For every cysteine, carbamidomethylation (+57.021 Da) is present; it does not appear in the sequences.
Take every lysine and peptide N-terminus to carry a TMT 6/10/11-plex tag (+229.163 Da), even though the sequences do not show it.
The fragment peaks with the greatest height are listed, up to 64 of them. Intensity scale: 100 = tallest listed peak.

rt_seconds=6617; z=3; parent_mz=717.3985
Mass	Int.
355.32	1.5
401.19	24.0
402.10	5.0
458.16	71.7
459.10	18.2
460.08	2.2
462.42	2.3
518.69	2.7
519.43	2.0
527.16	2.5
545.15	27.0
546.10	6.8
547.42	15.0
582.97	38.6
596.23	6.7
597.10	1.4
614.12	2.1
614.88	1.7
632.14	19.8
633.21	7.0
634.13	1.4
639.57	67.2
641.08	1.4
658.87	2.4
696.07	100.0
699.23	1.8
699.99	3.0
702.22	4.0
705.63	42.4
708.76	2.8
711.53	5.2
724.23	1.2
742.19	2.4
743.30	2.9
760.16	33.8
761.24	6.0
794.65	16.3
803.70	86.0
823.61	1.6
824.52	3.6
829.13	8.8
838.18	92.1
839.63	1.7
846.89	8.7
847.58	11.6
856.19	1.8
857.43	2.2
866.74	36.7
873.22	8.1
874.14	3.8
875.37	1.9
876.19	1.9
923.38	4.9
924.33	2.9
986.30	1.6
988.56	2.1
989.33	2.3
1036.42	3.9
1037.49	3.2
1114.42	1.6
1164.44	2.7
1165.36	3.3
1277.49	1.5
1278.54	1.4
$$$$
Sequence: QTFFAVIGALLQSSGPER [99%]
PTMs: only the fixed ones | Elemental formula: C95[13C]4H157N24[15N]O28 | Theoretical neutral mass: 2149.1734 Da | Error: +0.1 ppm | Intensity explained: 83% | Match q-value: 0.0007 | Source protein: Large ribosomal subunit protein mL44 (Mrpl44, Q9CY73) | Protein positions: 193-210 | Order not fixed by the main ion series: Q1-V6, P16-E17
Labelled peaks:
  401.19 y3
  402.10 y3 iso1
  458.16 y4
  527.16 y5-H2O
  545.15 y5
  546.10 y5 iso1
  547.42 b8(2+)
  582.97 b9(2+)
  632.14 y6
  633.21 y6 iso1
  639.57 b10(2+)
  696.07 b11(2+)
  711.53 precursor-H2O(3+)
  742.19 y7-H2O
  760.16 y7
  761.24 y7 iso1
  794.65 b13-H2O(2+)
  803.70 b13(2+)
  838.18 b14-H2O(2+)
  846.89 b14(2+) or y16(2+)
  866.74 b15-H2O(2+)
  873.22 y8
  874.14 y8 iso1
  923.38 b6
  924.33 b6 iso1
  988.56 b17(2+)
  1036.42 b7
  1037.49 b7 iso1
  1114.42 y11
  1164.44 b9

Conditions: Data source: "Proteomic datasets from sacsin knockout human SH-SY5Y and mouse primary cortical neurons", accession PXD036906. The sample derives from Mus musculus. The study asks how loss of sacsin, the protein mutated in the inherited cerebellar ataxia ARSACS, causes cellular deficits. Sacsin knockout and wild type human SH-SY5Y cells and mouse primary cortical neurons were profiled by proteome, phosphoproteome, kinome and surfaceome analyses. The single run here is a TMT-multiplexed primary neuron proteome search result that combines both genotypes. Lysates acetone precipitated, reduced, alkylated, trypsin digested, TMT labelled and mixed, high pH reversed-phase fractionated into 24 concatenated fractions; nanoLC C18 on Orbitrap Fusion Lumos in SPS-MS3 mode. Enzyme: trypsin. Fragmented by CID. The fragment scans are low resolution (about ±0.5 m/z).